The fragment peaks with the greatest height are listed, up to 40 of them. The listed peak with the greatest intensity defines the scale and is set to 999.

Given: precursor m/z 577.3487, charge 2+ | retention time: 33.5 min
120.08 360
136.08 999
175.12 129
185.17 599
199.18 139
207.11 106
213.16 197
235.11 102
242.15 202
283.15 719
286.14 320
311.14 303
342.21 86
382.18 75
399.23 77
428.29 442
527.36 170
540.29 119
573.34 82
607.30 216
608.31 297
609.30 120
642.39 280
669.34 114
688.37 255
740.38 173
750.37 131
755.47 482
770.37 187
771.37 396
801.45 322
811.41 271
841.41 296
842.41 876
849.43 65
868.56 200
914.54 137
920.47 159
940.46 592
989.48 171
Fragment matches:
- b3, 286.14
- b4, 399.23
- y4, 428.29
- y5, 527.36
- y6, 642.39
- y7, 755.47
- y8, 868.56
Putative IDs:
  GDIILDVPLAK [firm]
Modifications: none
Elemental formula: C53H92N12O16
Monoisotopic mass: 1152.6754 Da
Precursor mass error: +6.4 ppm
Explained intensity: 18%
Cleavages seen: 5 of 10
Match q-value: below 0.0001
Order not shown by the fragments: G1-I3, P8-K11
Probably mixed in: VIEAAEFFAR/2 at m/z 576.81, with y1 175.12, b2 213.16, b3 342.21, y4 540.29, y5 669.34, y6 740.38, y7 811.41, y8 940.46

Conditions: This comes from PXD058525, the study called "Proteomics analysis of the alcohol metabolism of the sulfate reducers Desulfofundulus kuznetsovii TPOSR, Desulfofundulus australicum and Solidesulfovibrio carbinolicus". The enzyme used for digestion was trypsin. The fragmentation method was HCD, and the measurements were made on Orbitrap Exploris 480.